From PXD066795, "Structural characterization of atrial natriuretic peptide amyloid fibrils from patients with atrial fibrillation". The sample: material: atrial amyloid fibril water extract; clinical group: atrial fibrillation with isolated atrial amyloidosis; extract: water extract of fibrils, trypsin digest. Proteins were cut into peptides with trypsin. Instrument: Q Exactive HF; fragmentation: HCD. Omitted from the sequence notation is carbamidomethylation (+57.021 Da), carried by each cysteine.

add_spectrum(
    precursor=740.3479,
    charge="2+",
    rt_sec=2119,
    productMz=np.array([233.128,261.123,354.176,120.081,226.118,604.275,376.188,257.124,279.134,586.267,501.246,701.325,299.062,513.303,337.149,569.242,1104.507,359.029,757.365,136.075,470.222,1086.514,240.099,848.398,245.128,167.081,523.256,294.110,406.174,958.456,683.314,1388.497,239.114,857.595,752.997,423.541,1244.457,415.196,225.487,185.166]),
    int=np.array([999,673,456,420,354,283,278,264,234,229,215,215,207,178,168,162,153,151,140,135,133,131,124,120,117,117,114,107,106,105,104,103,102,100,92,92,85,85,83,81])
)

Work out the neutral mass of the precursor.
1478.681 Da = 2 × (m/z − 1.00728).

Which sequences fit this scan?
- QQPSYPQQFPYP (near certain)

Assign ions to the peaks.
279.134 y2 | 376.188 y3 | 523.256 y4 | 257.124 b2 | 354.176 b3 | 604.275 b5 | 701.325 b6 | 1104.507 b9 | 261.123 y2-H2O | 239.114 b2-H2O | 240.099 b2-NH3 | 337.149 b3-NH3 | 586.267 b5-H2O | 683.314 b6-H2O | 226.118 QP internal | 245.128 FP internal | 501.246 PQQF internal | 120.081 immonium F | 136.075 immonium Y

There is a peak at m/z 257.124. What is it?
You are looking at b2 at m/z 257.124, which corresponds to the first 2 residues (QQ), charge 1+.

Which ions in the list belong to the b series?
b2, b3, b5, b6 and b9.

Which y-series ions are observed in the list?
y2, y3 and y4.

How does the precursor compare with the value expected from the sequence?
Theoretical m/z 740.3488; mass error -1.2 ppm.